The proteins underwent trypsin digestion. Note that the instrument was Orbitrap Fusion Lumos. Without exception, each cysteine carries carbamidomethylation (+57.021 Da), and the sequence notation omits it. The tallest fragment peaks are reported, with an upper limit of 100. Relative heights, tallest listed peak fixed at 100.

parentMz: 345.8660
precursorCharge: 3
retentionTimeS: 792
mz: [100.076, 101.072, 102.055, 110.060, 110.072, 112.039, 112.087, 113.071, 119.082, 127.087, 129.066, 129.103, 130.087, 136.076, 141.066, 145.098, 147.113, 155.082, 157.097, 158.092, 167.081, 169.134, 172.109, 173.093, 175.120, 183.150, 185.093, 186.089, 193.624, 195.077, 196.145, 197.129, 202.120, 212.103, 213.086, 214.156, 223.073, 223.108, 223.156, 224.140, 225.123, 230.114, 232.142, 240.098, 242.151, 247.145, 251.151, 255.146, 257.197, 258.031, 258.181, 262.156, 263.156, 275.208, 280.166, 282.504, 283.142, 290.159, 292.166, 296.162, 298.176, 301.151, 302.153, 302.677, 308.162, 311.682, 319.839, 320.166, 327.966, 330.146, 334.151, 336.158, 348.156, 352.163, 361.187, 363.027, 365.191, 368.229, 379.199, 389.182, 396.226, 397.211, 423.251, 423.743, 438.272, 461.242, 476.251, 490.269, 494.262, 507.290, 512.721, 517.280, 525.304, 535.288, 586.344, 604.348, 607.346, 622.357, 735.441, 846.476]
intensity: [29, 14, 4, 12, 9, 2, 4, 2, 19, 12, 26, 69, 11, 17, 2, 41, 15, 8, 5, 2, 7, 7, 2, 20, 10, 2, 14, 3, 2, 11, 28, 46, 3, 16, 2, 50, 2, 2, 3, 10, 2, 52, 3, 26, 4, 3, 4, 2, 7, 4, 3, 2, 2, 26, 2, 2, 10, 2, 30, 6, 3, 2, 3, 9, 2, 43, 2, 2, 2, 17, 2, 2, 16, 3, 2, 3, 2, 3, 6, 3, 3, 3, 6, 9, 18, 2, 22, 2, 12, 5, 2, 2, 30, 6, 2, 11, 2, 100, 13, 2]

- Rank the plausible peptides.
  ATQIPSYKK
Estimated probability: 0.99

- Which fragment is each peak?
  622.36	y5
129.10	y1-H2O
311.68	y5^2+
145.10	a2
525.30	y4
275.21	y2
476.25	internal-PSYK
173.09	b2
438.27	y3
330.15	internal-PSY-H2O
136.08	imm Y
348.16	internal-PSY
147.11	y1
101.07	imm Q
735.44	y6
494.26	b5-NH3
604.35	y5-H2O
130.09	y1-NH3
283.14	b3-H2O
302.68	y5-H2O^2+
423.74	y7-NH3^2+
155.08	b2-H2O
257.20	y2-H2O
379.20	internal-SYK
423.25	y7-H2O^2+
507.29	y4-H2O
298.18	internal-IPS
396.23	b4-H2O
397.21	b4-NH3
258.18	y2-NH3
361.19	internal-SYK-H2O
301.15	b3
263.16	y4^2+
280.17	internal-IPS-H2O
461.24	internal-IPSY
846.48	y7-NH3

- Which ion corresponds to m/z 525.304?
  Peak at m/z 525.304, assigned y4: the last 4 residues (SYKK), charge 1+.

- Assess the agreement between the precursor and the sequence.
  The m/z should be 345.8660 in theory, so the error is +0.1 ppm.